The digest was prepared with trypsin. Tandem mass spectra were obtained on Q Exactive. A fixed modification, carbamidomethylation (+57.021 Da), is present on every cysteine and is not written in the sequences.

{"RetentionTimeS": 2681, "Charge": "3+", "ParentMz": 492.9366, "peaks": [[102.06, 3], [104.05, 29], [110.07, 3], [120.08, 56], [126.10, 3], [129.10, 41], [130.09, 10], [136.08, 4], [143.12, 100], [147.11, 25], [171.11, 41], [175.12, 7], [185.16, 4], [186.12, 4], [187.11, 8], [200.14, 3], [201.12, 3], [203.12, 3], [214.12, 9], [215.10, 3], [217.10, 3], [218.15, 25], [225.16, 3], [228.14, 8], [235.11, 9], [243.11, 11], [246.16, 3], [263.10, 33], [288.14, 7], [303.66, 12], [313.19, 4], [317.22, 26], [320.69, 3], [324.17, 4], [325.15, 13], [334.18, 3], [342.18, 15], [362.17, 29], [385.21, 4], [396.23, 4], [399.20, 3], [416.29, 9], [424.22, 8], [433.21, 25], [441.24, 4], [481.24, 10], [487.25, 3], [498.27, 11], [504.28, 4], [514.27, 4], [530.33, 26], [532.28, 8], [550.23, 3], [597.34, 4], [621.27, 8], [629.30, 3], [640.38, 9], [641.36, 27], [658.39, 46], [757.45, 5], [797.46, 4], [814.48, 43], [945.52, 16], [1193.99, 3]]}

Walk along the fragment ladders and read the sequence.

Converting the precursor at m/z 492.9366 (3+) to neutral mass gives 1475.788 Da.

y ladder (C-terminus first), start = water + proton (19.018):
y1 147.11: +128.09 = K
y2 218.15: +71.04 = A
y3 317.22: +99.07 = V
y4 416.29: +99.07 = V
y5 530.33: +114.04 = N
y6 658.39: +128.06 = Q
y7 757.45: +99.06 = V
y8 814.48: +57.03 = G
y9 945.52: +131.04 = M
Gap between the last y ion and the whole peptide (MH+): 531.28 = a gap of unknown composition

b fragments, read from the N-terminus, starting with one proton (1.007):
b2 171.11: +170.10 = a gap that could be A + V, or G + L/I
b4 433.21: +262.10 = a gap that could be D + F, or M + M
b5 532.28: +99.07 = V

Partial sequence: [gap 170.10][gap 262.10]VMGVQNVVAK.

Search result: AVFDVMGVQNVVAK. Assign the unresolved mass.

AV accounts for the 170.10 gap (calc. 170.106).
FD accounts for the 262.10 gap (calc. 262.095).
Calculated mass 1475.781 Da; observed 1475.788 Da.

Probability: 99%
Fragment annotation:
147.11 → y1
218.15 → y2
317.22 → y3
416.29 → y4
530.33 → y5
658.39 → y6
757.45 → y7
814.48 → y8
945.52 → y9
171.11 → b2
433.21 → b4
532.28 → b5
129.10 → y1-H2O
130.09 → y1-NH3
200.14 → y2-H2O
201.12 → y2-NH3
641.36 → y6-NH3
797.46 → y8-NH3
143.12 → a2
504.28 → a5
186.12 → int. NV-CO
187.11 → int. DV-CO
214.12 → int. NV
215.10 → int. DV
228.14 → int. VQ
235.11 → int. FD-CO
243.11 → int. QN
263.10 → int. FD
288.14 → int. VMG
313.19 → int. NVV
342.18 → int. VQN
362.17 → int. VFD
399.20 → int. GVQN
441.24 → int. VQNV
104.05 → imm(M)
120.08 → imm(F)